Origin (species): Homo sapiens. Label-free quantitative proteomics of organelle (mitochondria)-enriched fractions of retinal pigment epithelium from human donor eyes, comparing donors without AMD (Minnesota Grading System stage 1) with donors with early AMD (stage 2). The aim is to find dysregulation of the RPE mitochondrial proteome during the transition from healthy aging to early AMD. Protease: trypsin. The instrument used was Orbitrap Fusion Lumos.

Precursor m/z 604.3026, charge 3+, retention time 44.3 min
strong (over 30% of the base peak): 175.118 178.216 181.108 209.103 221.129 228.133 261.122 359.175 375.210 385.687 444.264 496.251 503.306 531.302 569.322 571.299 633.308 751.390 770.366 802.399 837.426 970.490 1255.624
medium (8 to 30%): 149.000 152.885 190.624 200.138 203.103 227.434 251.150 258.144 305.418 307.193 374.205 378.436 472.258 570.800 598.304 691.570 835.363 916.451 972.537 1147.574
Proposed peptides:
  HATFVDGLSIHHSFSR - secure, 99%
Mods: none
Chemical formula: C81H119N25O23
Monoisotopic mass: 1809.8911 Da
Mass error: -2.8 ppm
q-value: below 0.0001
Source protein: Cell surface hyaluronidase CEMIP2 (CEMIP2, Q9UHN6)
Residues: 565-580
Measured neutral mass: 1809.886 Da
Matched peaks:
| m/z | ion |
|---|---|
| 175.12 | y1 |
| 181.11 | a2 |
| 209.10 | b2 |
| 251.15 | int IH |
| 258.14 | int GLS |
| 385.69 | y6²⁺ |
| 496.25 | y4 |
| 570.80 | y10²⁺ |
| 571.30 | y10²⁺ isotope |
| 598.30 | precursor-H2O³⁺ |
| 633.31 | y5 |
| 751.39 | y13²⁺ |
| 770.37 | y6 |
| 837.43 | y15²⁺ |
| 970.49 | y8 |
| 1255.62 | y11 |